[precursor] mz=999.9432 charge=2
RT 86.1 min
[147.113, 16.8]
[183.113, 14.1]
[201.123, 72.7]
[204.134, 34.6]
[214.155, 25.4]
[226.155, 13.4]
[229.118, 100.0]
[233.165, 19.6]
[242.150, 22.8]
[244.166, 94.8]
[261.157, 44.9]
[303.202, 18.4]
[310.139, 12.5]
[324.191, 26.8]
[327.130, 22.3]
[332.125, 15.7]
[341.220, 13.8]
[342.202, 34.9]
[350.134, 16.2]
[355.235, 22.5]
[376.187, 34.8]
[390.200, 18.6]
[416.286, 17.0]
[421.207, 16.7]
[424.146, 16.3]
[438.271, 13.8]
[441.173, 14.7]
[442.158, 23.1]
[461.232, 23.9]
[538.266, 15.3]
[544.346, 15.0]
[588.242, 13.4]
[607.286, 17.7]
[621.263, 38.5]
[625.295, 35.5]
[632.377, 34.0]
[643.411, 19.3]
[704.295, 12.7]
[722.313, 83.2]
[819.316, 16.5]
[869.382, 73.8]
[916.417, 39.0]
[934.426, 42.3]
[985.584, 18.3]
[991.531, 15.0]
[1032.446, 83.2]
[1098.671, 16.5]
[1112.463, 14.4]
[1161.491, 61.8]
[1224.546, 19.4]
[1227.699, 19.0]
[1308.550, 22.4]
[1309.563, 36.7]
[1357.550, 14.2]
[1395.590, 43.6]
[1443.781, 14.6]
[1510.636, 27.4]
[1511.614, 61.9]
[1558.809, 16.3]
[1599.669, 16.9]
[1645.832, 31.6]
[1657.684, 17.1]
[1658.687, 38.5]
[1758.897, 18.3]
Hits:
1) EVLFDSFEYFTC[Carbamidomethyl]AEGGK, probability 0.99
Modifications: carbamidomethylation on C12
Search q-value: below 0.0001
Source protein: 1,3-beta-glucanosyltransferase (SMACR_06772, A0A8S8ZPZ2)
Protein positions: 202-218
Protein's organism: Sordaria macrospora
Measured neutral mass: 1997.872 Da
Ion assignments:
m/z 147.113: y1
m/z 201.123: a2
m/z 204.134: y2
m/z 229.118: b2
m/z 261.157: y3
m/z 324.191: b3-18
m/z 332.125: internal FDS-18
m/z 342.202: b3
m/z 350.134: internal FDS
m/z 376.187: internal LFD
m/z 390.200: y4
m/z 461.232: y5
m/z 621.263: y6
m/z 704.295: y7-18
m/z 722.313: y7
m/z 869.382: y8
m/z 1032.446: y9
m/z 1161.491: y10
m/z 1308.550: y11
m/z 1395.590: y12
m/z 1657.684: y14
Probable second peptide in the scan: QLLSDSEELDQVVQLVGK/2 at m/z 1000.53, with b2 242.150, y3 303.202, b3 355.235, y4 416.286, y5 544.346, y6 643.411, y11 1227.699, y15 1645.832

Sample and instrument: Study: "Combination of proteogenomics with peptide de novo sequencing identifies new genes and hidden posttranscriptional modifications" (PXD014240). Origin (species): Sordaria macrospora. Experimental condition: strain: R19027 (wild type); genotype: wild type; genome: PRJNA391581; material: mycelium; time: 7 days; medium: BMM liquid medium; method: trypsin digestion, pH 8. Enzymatic digestion was performed using trypsin.